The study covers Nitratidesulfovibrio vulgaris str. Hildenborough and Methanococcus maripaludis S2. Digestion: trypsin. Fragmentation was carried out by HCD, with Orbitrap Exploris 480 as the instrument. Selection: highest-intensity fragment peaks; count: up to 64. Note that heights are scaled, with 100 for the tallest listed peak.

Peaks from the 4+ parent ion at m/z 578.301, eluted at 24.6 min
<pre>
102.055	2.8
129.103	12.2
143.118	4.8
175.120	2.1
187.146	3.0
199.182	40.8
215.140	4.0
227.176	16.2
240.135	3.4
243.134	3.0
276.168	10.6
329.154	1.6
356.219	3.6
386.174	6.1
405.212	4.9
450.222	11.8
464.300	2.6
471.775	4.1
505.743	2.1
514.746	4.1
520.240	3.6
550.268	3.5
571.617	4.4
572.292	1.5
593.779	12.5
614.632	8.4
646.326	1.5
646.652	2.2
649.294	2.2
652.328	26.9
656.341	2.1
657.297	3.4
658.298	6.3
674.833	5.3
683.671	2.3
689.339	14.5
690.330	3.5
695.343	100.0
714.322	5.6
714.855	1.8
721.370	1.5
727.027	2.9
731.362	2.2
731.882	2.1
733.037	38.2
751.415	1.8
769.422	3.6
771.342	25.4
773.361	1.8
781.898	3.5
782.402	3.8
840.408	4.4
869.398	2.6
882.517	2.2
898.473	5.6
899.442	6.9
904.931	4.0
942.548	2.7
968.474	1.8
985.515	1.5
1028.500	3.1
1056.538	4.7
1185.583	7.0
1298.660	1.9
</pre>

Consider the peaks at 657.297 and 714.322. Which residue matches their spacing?
Delta = 57.025; match: glycine (G) (residue mass 57.021).

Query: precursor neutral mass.
2309.175 Da, where the mass equals 4 times (m/z − 1.00728).

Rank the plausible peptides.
{"LLELERQLESAEKGGHDETR": "confident"}

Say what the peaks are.
102.055 -> E immonium; 175.120 -> y1; 199.182 -> a2; 215.140 -> int(LE-CO); 227.176 -> b2; 243.134 -> int(LE); 276.168 -> y2; 329.154 -> y5 2+; 356.219 -> b3; 386.174 -> y7 2+; 405.212 -> y3; 450.222 -> y8 2+; 505.743 -> y9-H2O 2+; 514.746 -> y9 2+; 520.240 -> y4; 550.268 -> y10 2+; 571.617 -> y15 3+; 593.779 -> y11 2+; 614.632 -> y16 3+; 649.294 -> y12-H2O 2+; 652.328 -> y17 3+; 657.297 -> y5; 658.298 -> y12 2+; 695.343 -> y18 3+; 714.322 -> y6; 733.037 -> y19 3+; 771.342 -> y7; 882.517 -> b7; 899.442 -> y8